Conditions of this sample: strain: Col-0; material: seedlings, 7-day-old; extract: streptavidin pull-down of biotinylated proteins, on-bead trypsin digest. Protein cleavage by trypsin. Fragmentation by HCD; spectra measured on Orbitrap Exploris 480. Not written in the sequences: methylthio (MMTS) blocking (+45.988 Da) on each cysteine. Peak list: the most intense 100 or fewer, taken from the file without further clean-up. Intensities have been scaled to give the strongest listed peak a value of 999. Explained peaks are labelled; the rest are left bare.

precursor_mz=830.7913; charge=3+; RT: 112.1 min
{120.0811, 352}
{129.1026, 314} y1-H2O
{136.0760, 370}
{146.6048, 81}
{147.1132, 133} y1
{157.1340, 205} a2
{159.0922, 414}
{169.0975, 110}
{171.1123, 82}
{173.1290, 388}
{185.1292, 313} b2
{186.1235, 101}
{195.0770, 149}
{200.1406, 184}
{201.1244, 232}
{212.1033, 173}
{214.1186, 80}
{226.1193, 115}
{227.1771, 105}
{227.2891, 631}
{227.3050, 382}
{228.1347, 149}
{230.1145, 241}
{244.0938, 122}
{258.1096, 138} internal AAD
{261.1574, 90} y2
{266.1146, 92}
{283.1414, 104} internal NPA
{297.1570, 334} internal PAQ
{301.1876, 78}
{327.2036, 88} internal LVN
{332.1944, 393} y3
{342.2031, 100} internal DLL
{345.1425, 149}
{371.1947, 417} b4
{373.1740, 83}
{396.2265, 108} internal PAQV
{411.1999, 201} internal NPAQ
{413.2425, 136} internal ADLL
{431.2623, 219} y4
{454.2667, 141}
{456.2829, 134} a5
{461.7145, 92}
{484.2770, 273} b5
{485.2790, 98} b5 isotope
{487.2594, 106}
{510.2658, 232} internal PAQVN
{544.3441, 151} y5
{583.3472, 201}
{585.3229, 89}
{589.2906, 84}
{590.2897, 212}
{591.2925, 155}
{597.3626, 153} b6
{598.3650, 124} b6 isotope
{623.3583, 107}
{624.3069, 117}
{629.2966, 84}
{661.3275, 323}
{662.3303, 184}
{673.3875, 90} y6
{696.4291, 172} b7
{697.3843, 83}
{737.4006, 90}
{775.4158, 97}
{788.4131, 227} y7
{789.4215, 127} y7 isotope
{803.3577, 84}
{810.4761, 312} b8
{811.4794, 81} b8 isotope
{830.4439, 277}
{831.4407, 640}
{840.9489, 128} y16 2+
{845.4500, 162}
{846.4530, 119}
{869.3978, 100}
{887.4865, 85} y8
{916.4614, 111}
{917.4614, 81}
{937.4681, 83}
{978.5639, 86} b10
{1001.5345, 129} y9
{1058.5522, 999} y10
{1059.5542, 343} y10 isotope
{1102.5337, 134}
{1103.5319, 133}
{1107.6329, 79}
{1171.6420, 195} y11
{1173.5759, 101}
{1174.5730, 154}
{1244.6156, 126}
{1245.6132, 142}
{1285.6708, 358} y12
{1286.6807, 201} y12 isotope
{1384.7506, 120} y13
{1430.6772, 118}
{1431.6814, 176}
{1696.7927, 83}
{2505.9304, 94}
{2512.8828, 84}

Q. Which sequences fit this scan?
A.
1. IAADLLVNPAQVNIGNVDELVANK	0.99

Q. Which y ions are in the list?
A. y1, y2, y3, y4, y5, y6, y7, y8, y9, y10, y11, y12, y13 and y16.